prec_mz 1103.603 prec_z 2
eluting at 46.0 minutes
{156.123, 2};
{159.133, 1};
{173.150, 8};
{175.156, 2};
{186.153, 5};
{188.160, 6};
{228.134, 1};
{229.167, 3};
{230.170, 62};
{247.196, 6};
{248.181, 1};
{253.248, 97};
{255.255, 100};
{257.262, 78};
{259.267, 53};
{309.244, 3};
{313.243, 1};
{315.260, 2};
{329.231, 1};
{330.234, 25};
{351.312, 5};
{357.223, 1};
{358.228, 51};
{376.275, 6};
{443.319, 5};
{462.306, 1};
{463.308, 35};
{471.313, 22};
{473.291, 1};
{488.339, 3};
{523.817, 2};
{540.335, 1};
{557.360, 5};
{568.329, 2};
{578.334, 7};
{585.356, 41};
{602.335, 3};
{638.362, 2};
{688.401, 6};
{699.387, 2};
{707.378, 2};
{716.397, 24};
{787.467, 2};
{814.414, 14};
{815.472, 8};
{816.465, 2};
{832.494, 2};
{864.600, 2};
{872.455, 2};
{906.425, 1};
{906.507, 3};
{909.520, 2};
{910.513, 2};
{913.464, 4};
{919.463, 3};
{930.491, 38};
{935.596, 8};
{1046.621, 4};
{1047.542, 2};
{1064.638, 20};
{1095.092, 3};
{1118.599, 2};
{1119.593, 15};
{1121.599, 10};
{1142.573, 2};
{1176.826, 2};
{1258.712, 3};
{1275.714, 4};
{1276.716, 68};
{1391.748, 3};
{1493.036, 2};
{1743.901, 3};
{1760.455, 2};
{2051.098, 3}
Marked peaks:
- y1, 376.275
- y2, 463.308
- y3, 578.334
- y4, 935.596
- y5, 1064.638
- y7, 1276.716
- y8, 1391.748
- b1, 358.228
- b2, 471.313
- b3, 585.356
- b4, 716.397
- b5, 815.472
- b6, 930.491
- b8, 1142.573
- b11, 1743.901
- b11^2, 872.455
- y5-H2O, 1046.621
- y7-H2O, 1258.712
- b3-NH3, 568.329
- b6-NH3, 913.464
- a1, 330.234
- a2, 443.319
- a3, 557.360
- a4, 688.401
- a5, 787.467
- precursor-NH3^2, 1095.092
- internal LN, 228.134
- internal K[TMT6plex]D, 473.291
- internal DEK[TMT6plex], 602.335
- internal PDEK[TMT6plex], 699.387
- internal PDEK[TMT6plex]D, 814.414
- whole tag, 230.170
Best candidate: [TMT6plex]-QLNMVDPDEK[TMT6plex]DSK[TMT6plex]
Assignment confidence: 99%
Other contenders: none found
Cleavages seen: 11 of 12
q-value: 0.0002
Taxon: Pisum sativum
Order not shown by the fragments: P7-D8

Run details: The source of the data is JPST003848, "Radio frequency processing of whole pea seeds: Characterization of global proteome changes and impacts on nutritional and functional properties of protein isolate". The sample was obtained from Lathyrus oleraceus subsp. oleraceus. Recorded for this sample: material: seed protein isolate. The protease here was trypsin. Instrument for these spectra: Q Exactive.